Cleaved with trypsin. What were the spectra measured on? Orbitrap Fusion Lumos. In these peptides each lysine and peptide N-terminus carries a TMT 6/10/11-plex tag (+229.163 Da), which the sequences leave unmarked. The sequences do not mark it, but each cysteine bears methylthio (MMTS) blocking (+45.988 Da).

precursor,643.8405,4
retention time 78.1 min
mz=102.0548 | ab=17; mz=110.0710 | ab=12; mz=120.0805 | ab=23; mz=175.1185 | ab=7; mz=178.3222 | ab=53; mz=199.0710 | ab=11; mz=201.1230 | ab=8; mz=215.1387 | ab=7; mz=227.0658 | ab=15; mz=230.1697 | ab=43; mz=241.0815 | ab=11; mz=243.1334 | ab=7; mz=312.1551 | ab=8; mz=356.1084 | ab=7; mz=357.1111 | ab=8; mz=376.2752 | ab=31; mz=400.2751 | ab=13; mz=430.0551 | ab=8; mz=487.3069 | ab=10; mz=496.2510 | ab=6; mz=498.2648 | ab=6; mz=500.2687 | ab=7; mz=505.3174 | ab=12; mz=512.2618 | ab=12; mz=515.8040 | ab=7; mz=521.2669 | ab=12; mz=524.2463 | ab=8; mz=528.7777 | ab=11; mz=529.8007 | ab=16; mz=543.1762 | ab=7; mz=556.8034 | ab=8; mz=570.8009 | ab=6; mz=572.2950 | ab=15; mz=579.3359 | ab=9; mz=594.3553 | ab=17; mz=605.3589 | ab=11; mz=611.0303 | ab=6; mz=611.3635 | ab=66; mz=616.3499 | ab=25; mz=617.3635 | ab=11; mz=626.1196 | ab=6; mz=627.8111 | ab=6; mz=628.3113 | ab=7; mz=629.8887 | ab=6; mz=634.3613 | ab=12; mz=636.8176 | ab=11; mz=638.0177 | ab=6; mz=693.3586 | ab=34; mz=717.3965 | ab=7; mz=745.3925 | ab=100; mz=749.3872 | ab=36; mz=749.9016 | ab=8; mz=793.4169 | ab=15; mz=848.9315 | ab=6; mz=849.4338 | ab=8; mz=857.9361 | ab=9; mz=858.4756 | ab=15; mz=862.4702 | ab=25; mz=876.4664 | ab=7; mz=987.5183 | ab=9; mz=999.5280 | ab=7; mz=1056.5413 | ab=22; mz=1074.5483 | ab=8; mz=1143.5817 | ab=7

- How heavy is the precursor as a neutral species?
  Computed: 2571.333 Da. Method: (m/z − 1.00728) × 4.

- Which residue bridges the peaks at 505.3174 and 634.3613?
  The spacing comes out at 129.0439. That corresponds to glutamate (E), residue mass 129.0426.

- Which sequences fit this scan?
  AVSEEIESILQ(+0.98)SGHLDEEK, 99%

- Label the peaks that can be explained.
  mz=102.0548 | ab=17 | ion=Imm-E; mz=110.0710 | ab=12 | ion=Imm-H; mz=120.0805 | ab=23 | ion=?; mz=175.1185 | ab=7 | ion=?; mz=178.3222 | ab=53 | ion=?; mz=199.0710 | ab=11 | ion=?; mz=201.1230 | ab=8 | ion=internal-SI; mz=215.1387 | ab=7 | ion=internal-EI-CO; mz=227.0658 | ab=15 | ion=?; mz=230.1697 | ab=43 | ion=cleaved tag; mz=241.0815 | ab=11 | ion=?; mz=243.1334 | ab=7 | ion=internal-EI; mz=312.1551 | ab=8 | ion=?; mz=356.1084 | ab=7 | ion=?; mz=357.1111 | ab=8 | ion=?; mz=376.2752 | ab=31 | ion=y1; mz=400.2751 | ab=13 | ion=b2; mz=430.0551 | ab=8 | ion=?; mz=487.3069 | ab=10 | ion=b3; mz=496.2510 | ab=6 | ion=?; mz=498.2648 | ab=6 | ion=?; mz=500.2687 | ab=7 | ion=y6²⁺; mz=505.3174 | ab=12 | ion=y2; mz=512.2618 | ab=12 | ion=?; mz=515.8040 | ab=7 | ion=?; mz=521.2669 | ab=12 | ion=?; mz=524.2463 | ab=8 | ion=?; mz=528.7777 | ab=11 | ion=y7²⁺; mz=529.8007 | ab=16 | ion=?; mz=543.1762 | ab=7 | ion=?; mz=556.8034 | ab=8 | ion=?; mz=570.8009 | ab=6 | ion=?; mz=572.2950 | ab=15 | ion=y8²⁺; mz=579.3359 | ab=9 | ion=?; mz=594.3553 | ab=17 | ion=?; mz=605.3589 | ab=11 | ion=?; mz=611.0303 | ab=6 | ion=?; mz=611.3635 | ab=66 | ion=?; mz=616.3499 | ab=25 | ion=b4; mz=617.3635 | ab=11 | ion=?; mz=626.1196 | ab=6 | ion=?; mz=627.8111 | ab=6 | ion=y9-H2O²⁺; mz=628.3113 | ab=7 | ion=y9-H2O²⁺ isotope; mz=629.8887 | ab=6 | ion=?; mz=634.3613 | ab=12 | ion=y3; mz=636.8176 | ab=11 | ion=y9²⁺; mz=638.0177 | ab=6 | ion=?; mz=693.3586 | ab=34 | ion=y10²⁺; mz=717.3965 | ab=7 | ion=a5; mz=745.3925 | ab=100 | ion=b5; mz=749.3872 | ab=36 | ion=y4; mz=749.9016 | ab=8 | ion=y11²⁺; mz=793.4169 | ab=15 | ion=y12²⁺; mz=848.9315 | ab=6 | ion=y13-H2O²⁺; mz=849.4338 | ab=8 | ion=y13-H2O²⁺ isotope; mz=857.9361 | ab=9 | ion=y13²⁺; mz=858.4756 | ab=15 | ion=b6; mz=862.4702 | ab=25 | ion=y5; mz=876.4664 | ab=7 | ion=?; mz=987.5183 | ab=9 | ion=b7; mz=999.5280 | ab=7 | ion=y6; mz=1056.5413 | ab=22 | ion=y7; mz=1074.5483 | ab=8 | ion=b8; mz=1143.5817 | ab=7 | ion=y8

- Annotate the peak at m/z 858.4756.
  The annotation at m/z 858.4756 is b6, which stands for the first 6 residues (AVSEEI), charge 1+.

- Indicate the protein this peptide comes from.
  Secernin-3 (Scrn3, Q3TMH2), residues 378 to 396.

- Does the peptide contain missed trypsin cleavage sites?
  There are none.

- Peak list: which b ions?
  b2, b3, b4, b5, b6, b7 and b8.